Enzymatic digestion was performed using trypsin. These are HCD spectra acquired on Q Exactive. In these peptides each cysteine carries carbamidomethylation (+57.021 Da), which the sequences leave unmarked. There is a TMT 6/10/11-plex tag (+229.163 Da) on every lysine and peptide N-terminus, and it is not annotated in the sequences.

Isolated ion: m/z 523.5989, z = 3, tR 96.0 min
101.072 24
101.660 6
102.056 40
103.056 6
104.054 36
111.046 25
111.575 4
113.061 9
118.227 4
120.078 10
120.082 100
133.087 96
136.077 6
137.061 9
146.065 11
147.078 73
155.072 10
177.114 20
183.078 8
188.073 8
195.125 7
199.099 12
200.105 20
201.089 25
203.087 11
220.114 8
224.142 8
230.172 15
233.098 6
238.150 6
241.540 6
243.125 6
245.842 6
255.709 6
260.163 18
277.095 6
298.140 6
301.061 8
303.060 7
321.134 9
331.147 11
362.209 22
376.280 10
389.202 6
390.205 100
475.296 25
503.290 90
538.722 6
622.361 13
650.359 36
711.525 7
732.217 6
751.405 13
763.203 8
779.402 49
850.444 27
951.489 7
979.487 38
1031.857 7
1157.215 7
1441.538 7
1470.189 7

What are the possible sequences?
CLFEAEMAQIQ (very strong)

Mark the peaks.
147.078  y1 +Q
260.163  y2 +I
390.205  b1 +C
503.290  b2 +L
650.359  b3 +F
779.402  b4 +E
850.444  b5 +A
979.487  b6 +E
362.209  a1
475.296  a2
622.361  a3
751.405  a4
951.489  a6
183.078  internal-EA-H2O
200.105  internal-AQ
201.089  internal-EA
203.087  internal-MA
331.147  internal-MAQ
101.072  imm(Q)
102.056  imm(E)
104.054  imm(M)
120.082  imm(F)
230.172  cleaved tag